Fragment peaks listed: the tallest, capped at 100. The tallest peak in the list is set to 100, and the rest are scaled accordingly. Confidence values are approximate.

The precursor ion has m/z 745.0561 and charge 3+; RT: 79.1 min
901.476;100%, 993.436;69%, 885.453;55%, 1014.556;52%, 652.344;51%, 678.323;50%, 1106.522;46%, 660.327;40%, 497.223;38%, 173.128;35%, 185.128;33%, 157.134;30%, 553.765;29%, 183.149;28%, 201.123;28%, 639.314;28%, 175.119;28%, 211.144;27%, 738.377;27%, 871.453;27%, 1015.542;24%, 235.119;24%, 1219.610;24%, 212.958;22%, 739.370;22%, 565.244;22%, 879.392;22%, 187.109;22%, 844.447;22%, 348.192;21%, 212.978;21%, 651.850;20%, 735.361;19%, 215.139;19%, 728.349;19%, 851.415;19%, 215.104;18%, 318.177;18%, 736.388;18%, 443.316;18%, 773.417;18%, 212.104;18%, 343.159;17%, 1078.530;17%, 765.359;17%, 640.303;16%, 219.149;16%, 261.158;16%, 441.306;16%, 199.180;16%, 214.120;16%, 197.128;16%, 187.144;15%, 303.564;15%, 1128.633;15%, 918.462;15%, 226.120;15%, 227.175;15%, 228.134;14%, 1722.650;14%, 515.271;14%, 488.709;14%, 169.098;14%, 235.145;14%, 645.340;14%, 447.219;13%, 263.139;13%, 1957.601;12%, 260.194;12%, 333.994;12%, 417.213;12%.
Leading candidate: (+27.99)-GHLDNISNNLLIGAINVENGK
P(correct): 65%
Peak assignments:
  157.134 int(AI-CO)
  173.128 int(IS-CO)
  185.128 int(AI)
  187.109 y2-NH3
  199.180 int(LL-CO)
  201.123 int(IS)
  214.120 int(NV)
  227.175 int(LL)
  228.134 int(NI)
  318.177 y3
  343.159 int(LDN)
  447.219 y4
  488.709 b9-NH3 2+
  497.223 b9 2+
  553.765 b10 2+
  565.244 b5
  660.327 y6
  678.323 b6
  739.370 prec-NH3 3+
  765.359 b7
  773.417 y7
  844.447 y8
  879.392 b8
  885.453 b17-NH3 2+
  901.476 y9
  993.436 b9
  1014.556 y10
  1078.530 a10
  1106.522 b10
  1219.610 b11

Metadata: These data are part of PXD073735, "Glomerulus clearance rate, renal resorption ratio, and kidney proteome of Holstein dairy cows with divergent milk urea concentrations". The sample was prepared from Bos taurus. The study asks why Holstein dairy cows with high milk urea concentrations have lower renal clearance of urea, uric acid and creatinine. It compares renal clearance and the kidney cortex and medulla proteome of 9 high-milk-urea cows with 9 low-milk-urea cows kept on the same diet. The sample: strain: German Holstein; material: kidney cortex and medulla; medium: total mixed ration, 15% crude protein. Enzyme: trypsin. Instrument | Q Exactive HF.